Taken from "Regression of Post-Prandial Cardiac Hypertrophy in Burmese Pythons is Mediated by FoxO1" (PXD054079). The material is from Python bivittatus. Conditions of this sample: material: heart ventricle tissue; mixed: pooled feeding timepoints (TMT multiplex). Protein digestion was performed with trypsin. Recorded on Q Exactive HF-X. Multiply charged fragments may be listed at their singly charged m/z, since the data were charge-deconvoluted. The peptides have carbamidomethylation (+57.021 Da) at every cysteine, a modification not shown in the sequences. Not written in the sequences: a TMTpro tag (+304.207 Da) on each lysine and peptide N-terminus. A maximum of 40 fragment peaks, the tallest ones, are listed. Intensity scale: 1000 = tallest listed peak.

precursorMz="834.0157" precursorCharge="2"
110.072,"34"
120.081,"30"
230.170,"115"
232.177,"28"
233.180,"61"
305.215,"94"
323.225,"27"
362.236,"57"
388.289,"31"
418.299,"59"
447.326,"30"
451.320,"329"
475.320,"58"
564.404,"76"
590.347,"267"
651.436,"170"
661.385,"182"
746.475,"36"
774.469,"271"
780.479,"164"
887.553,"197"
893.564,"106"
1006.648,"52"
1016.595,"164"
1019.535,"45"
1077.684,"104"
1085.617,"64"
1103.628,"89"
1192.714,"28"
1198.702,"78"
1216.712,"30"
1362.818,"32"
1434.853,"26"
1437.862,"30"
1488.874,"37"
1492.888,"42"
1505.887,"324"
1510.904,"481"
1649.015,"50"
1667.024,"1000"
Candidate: GLDALIESIK
How sure: 99%
Other contenders: nothing close
Mods: only the fixed ones | Formula: C63[13C]14H133N13[15N]4O22 | Cleavages seen: 9 of 9 | Protein match: B-cell lymphoma/leukemia 10 (BCL10, A0A9F2WJC2) | Location: 59-68 | Protein's organism: Python bivittatus | Neutral mass: 1666.017 Da | Order not shown by the fragments: none
Identified fragments:
110.072,"34" [?]
120.081,"30" [?]
230.170,"115" [?]
232.177,"28" [?]
233.180,"61" [?]
305.215,"94" [intact tag]
323.225,"27" [?]
362.236,"57" [b1]
388.289,"31" [?]
418.299,"59" [?]
447.326,"30" [a2]
451.320,"329" [y1]
475.320,"58" [b2]
564.404,"76" [y2]
590.347,"267" [b3]
651.436,"170" [y3]
661.385,"182" [b4]
746.475,"36" [a5]
774.469,"271" [b5]
780.479,"164" [y4]
887.553,"197" [b6]
893.564,"106" [y5]
1006.648,"52" [y6]
1016.595,"164" [b7]
1019.535,"45" [?]
1077.684,"104" [y7]
1085.617,"64" [b8-18]
1103.628,"89" [b8]
1192.714,"28" [y8]
1198.702,"78" [b9-18]
1216.712,"30" [b9]
1362.818,"32" [?]
1434.853,"26" [?]
1437.862,"30" [?]
1488.874,"37" [?]
1492.888,"42" [?]
1505.887,"324" [?]
1510.904,"481" [?]
1649.015,"50" [?]
1667.024,"1000" [p]